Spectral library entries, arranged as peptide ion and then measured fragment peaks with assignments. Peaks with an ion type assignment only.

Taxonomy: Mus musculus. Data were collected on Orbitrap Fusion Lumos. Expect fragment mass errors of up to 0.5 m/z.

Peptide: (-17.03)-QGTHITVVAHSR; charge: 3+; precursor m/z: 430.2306
157.17 : 691 <y1-H2O>,
158.10 : 1211 <y1-NH3>,
169.11 : 776 <b2>,
175.15 : 5839 <y1>,
200.21 : 5112 <y3^2+>,
253.08 : 682 <b3-NH3>,
262.18 : 5405 <y2>,
382.14 : 1481 <y3-NH3>,
389.08 : 1500 <b4-H2O>,
399.15 : 6386 <y3>,
400.19 : 1708 <y3 13C>,
407.17 : 9555 <b4>,
408.16 : 1817 <b4 13C>,
452.11 : 690 <y4-H2O>,
453.16 : 1811 <y4-NH3>,
470.21 : 9999 <y4>,
471.18 : 2968 <y4 13C>,
520.19 : 5488 <b5>,
521.17 : 1725 <b5 13C>,
569.27 : 3542 <y5>,
603.23 : 8686 <b6-H2O>,
604.21 : 2942 <b6-H2O 13C>,
621.28 : 4238 <b6>,
622.32 : 1284 <b6 13C>,
720.30 : 1841 <b7>,
769.32 : 976 <y7>
Conf.: 0.99

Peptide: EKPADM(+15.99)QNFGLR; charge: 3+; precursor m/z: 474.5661
175.13 : 9999 <y1>,
240.19 : 8042 <b2-H2O>,
258.15 : 3664 <b2>,
271.19 : 2057 <y2-NH3 or b5^2+>,
288.15 : 3674 <y2>,
337.15 : 1873 <b3-H2O>,
345.27 : 7845 <y3>,
355.22 : 4296 <b3>,
492.29 : 4842 <y4>,
523.27 : 2245 <b5-H2O>,
606.40 : 4397 <y5>,
734.37 : 1990 <y6>
Conf.: 0.99

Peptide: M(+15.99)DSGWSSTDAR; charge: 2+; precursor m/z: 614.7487
159.06 : 6404 <W immonium>,
175.12 : 8399 <y1>,
229.18 : 1983 <y2-NH3>,
246.21 : 9999 <y2>,
263.10 : 5676 <b2>,
350.18 : 2074 <b3>,
361.24 : 3016 <y3>,
549.23 : 2688 <y5>,
636.25 : 8169 <y6>,
637.25 : 3109 <y6 13C>,
822.37 : 2354 <y7>,
879.45 : 3740 <y8>,
880.38 : 1998 <y8 13C>,
966.35 : 3094 <y9>,
967.52 : 2018 <y9 13C>,
1081.44 : 1773 <y10>
Conf.: 0.99